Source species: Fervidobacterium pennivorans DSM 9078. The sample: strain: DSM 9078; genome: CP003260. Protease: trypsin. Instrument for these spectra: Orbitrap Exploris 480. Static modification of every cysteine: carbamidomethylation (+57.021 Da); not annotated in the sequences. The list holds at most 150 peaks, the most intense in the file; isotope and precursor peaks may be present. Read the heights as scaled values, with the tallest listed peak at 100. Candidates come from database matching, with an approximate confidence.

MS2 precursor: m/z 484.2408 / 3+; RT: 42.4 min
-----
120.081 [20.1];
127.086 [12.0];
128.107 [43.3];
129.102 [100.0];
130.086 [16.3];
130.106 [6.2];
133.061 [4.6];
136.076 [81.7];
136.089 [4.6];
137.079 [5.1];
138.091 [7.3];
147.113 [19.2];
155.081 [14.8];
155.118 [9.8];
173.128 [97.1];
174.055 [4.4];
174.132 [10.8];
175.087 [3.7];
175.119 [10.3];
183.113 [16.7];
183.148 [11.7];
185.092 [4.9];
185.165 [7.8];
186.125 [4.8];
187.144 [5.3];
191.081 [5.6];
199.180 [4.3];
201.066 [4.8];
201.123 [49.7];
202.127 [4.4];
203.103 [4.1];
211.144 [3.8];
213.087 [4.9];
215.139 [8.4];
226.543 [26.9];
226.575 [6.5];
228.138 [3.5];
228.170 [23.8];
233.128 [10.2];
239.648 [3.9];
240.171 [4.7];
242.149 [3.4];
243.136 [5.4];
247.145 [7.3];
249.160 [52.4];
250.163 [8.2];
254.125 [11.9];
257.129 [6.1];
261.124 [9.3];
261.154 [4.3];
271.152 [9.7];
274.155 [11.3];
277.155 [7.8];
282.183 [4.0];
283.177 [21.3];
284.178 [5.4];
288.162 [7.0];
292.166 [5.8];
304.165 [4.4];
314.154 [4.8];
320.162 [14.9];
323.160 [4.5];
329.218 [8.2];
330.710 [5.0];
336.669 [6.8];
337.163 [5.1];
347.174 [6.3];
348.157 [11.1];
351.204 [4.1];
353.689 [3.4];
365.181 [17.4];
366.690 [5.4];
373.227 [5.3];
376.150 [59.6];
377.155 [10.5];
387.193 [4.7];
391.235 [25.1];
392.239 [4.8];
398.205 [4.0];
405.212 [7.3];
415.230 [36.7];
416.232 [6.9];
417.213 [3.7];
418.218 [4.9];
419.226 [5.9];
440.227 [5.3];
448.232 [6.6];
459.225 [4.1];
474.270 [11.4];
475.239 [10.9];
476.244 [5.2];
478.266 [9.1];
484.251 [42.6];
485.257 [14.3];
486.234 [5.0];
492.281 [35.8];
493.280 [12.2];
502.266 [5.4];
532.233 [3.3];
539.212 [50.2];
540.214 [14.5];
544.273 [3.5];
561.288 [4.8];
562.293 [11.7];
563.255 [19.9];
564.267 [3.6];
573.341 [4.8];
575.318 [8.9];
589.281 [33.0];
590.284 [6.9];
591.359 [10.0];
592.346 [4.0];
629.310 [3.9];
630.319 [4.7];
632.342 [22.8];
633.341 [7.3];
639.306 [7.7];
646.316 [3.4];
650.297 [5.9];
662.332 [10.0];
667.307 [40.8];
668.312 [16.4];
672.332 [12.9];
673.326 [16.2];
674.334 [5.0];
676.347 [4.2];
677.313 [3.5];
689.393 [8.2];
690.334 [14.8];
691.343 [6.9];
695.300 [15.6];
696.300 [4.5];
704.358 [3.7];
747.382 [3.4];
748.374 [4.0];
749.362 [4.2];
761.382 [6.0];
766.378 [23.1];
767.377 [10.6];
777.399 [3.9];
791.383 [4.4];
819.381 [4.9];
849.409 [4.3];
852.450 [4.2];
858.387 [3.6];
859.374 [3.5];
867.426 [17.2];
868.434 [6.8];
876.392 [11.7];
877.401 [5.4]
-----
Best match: NRFGNTEGPIW(+31.99)K
How sure: fairly confident
Alternatives: none in contention
Chemical formula: C64H95N19O20
Precursor mass error: +0.3 ppm
Intensity explained: 23%
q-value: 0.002
Source protein: Fibronectin type-III domain-containing protein (Ferpe_1845, H9UEF3)
Residues: 629-640
Residues the ladder does not order: N1-R2
Peak annotations:
y1: 147.113
y2: 365.181
y3: 478.266
y4: 575.318
y4^2: 288.162
y5: 632.342
y6: 761.382
b2: 271.152
b3: 418.218
b4: 475.239
b5: 589.281
b6: 690.334
b7: 819.381
b8: 876.392
y1-H2O: 129.102
y1-NH3: 130.086
y2-H2O: 347.174
y2-NH3: 348.157
b2-NH3: 254.125
b6-H2O: 672.332
b6-H2O^2: 336.669
b8-H2O: 858.387
b8-NH3: 859.374
a5: 561.288
a6: 662.332
a7: 791.383
immonium F: 120.081
y1-H2O 13C: 130.106
b4 13C: 476.244
b5 13C: 590.284
y5 13C: 633.341
b6 13C: 691.343
b8 13C: 877.401